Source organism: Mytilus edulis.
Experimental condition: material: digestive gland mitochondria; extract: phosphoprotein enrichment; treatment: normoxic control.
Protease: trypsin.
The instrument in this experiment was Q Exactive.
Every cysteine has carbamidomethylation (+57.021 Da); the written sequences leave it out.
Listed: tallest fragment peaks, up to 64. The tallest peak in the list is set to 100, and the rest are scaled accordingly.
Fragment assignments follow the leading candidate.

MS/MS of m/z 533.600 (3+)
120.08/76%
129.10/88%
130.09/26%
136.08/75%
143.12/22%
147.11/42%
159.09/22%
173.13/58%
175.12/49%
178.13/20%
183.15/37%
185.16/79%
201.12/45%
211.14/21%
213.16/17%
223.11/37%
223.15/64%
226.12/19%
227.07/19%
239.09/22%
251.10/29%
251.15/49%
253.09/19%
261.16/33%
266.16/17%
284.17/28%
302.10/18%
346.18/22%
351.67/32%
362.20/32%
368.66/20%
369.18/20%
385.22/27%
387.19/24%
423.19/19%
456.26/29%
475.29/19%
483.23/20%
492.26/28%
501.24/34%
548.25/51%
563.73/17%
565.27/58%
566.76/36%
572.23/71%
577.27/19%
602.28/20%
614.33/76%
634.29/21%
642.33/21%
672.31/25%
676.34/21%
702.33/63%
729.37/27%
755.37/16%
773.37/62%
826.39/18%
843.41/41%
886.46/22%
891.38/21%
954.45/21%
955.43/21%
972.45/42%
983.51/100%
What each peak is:
y1	147.11
y2	284.17
y3	385.22
y4	456.26
y5	642.33
y6	729.37
y7	843.41
y8	972.45
b2	213.16
y1-H2O	129.10
y1-NH3	130.09
y2-H2O	266.16
y7-NH3	826.39
y8-H2O	954.45
y8-NH3	955.43
a2	185.16
EDG internal	302.10
W immonium	159.09
Candidate: LVEDGLENSWATHK (confidence 0.99)
Chemical formula: C70H107N19O24 | Explained intensity: 26%